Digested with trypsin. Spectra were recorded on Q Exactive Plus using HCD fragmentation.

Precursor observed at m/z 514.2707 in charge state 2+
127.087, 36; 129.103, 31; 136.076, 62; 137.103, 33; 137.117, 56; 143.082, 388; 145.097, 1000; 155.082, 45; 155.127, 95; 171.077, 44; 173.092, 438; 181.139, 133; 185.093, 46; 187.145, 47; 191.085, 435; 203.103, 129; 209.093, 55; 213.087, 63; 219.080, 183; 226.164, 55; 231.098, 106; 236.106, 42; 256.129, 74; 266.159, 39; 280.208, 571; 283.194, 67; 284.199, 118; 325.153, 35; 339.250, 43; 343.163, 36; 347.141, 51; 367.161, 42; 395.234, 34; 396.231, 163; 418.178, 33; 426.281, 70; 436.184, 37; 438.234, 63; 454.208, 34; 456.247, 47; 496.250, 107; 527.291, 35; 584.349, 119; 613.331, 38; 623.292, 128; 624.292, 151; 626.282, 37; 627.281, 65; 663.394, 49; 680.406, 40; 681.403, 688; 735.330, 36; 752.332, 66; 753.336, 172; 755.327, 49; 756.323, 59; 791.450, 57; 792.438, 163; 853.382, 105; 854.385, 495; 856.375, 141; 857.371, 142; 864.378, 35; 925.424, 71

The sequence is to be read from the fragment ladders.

With m/z 514.2707 and charge 2+, the precursor has a neutral mass of 1026.527 Da.

For the y series, read from the C-terminus and start from water plus a proton (19.018):
y1 155.127: +136.109 = K(+8.01)
y2 226.164: +71.037 = A
y3 339.250: +113.086 = L/I
y4 426.281: +87.031 = S
y6 584.349: +158.068 = maybe A + S, or G + T; order not shown
y7 681.403: +97.054 = P
How far from the last y ion to MH+? 346.13 = residues left unassigned

Starting from a proton (1.007), the b series reads from the N-terminus:
b2 219.080: +218.073 = maybe A + M(+15.99), or M + S; order not shown
b3 347.141: +128.061 = Q

Reading, N- to C-terminus: [218.073 Da]QP[158.068 Da]SLAK(+8) (unresolved stretches are given as masses). I and L are not distinguished.

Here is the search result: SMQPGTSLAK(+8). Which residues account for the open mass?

218.073 = SM (calculated 218.073)
158.068 = GT (calculated 158.069)
Peptide mass: 1026.526 Da (calculated).

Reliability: confident, 99%
Fragment matches:
137.117	y1-H2O
155.127	y1
191.085	a2
219.080	b2
226.164	y2
256.129	int PGT
339.250	y3
343.163	int PGTS
347.141	b3
396.231	y8-H2O^2
426.281	y4
456.247	int PGTSL
584.349	y6
663.394	y7-H2O
681.403	y7
791.450	y8-H2O
792.438	y8-NH3